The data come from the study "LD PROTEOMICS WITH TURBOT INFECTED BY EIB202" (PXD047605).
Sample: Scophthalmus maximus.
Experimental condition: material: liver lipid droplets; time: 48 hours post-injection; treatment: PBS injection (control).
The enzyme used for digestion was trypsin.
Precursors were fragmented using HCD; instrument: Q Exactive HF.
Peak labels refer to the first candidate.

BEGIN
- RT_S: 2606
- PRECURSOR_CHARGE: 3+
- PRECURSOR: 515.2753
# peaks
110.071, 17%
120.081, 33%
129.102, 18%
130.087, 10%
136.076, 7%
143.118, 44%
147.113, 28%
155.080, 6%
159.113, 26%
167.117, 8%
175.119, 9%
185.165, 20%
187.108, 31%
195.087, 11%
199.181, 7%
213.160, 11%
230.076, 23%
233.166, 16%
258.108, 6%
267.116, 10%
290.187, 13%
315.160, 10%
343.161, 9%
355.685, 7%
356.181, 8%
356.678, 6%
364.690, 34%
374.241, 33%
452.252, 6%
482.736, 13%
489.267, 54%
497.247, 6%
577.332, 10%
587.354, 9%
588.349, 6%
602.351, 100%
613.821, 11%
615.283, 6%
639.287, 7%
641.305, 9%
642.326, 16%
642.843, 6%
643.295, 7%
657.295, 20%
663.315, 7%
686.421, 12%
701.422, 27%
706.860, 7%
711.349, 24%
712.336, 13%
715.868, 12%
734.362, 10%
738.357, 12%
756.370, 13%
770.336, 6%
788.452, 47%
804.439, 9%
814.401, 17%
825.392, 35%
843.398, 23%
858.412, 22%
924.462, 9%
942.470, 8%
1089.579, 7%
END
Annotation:
  147.113 y1
  159.113 y3 2+
  374.241 y4
  489.267 y5
  602.351 y6
  701.422 y7
  788.452 y8
  1089.579 y11
  613.821 y12 2+
  642.326 y13 2+
  715.868 y14 2+
  657.295 b6
  756.370 b7
  843.398 b8
  942.470 b9
  129.102 y1-H2O
  130.087 y1-NH3
  706.860 y14-H2O 2+
  639.287 b6-H2O
  738.357 b7-H2O
  825.392 b8-H2O
  924.462 b9-H2O
  233.166 a2
  290.187 a3
  185.165 int. VL-CO
  187.108 int. SV
  195.087 int. GH
  213.160 int. VL
  230.076 int. DGG
  343.161 int. LDGG
  110.071 immonium H
  120.081 immonium F
Candidate peptides: {"LFGHDSVSVLDGGLK": "firm, 99%"}
Modifications: none; Monoisotopic mass: 1542.8042 Da; Matched intensity: 66%; Bonds covered: 12 of 14; Neutral mass: 1542.804 Da